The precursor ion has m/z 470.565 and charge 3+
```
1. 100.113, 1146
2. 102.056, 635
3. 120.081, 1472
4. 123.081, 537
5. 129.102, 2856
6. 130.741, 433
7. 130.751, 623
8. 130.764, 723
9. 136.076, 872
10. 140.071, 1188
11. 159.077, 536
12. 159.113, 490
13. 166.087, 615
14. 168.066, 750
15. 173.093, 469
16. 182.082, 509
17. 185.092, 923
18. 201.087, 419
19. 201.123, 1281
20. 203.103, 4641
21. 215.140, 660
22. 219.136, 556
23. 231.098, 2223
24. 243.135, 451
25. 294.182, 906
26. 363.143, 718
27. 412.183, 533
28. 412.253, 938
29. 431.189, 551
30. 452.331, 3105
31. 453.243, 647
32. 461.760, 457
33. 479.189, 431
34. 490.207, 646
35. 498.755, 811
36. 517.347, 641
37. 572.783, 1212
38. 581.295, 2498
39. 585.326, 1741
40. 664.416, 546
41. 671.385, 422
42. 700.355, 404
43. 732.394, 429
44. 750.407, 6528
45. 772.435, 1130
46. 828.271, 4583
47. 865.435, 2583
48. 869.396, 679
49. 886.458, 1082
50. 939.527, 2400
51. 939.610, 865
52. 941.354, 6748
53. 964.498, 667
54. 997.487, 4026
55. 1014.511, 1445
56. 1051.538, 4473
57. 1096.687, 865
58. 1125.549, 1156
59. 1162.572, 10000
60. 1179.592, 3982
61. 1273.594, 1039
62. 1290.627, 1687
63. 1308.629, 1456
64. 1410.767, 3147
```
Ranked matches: {"TEQSVDYRHKF": 0.99}
Molecular formula: C62H92N18O20
Theoretical neutral mass: 1408.6735 Da
Intensity explained: 46%
Backbone bonds with an ion: 8 of 10
Protein match: Cytokine receptor common subunit gamma (IL2RG, P31785)
Taxon: Homo sapiens
Measured neutral mass: 1408.673 Da
Ion assignments: y1+ 166.087, y2+ 294.182, y5+ 750.407, y6+ 865.435, y7+ 964.498, y8+ 1051.538, y9+ 1179.592, y10+ 1308.629, b2+ 231.098, y9-NH3+ 1162.572, y9-H2O++ 581.295, y10-H2O+ 1290.627, a2+ 203.103, YRHK internal 585.326, Imm-E 102.056, Imm-F 120.081, Imm-Y 136.076

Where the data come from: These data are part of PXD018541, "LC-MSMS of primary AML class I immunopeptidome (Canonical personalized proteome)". Sample source (organism): Homo sapiens. Keep in mind that nobody digested this sample with a protease before measuring it. Instrument for these spectra: Q Exactive HF.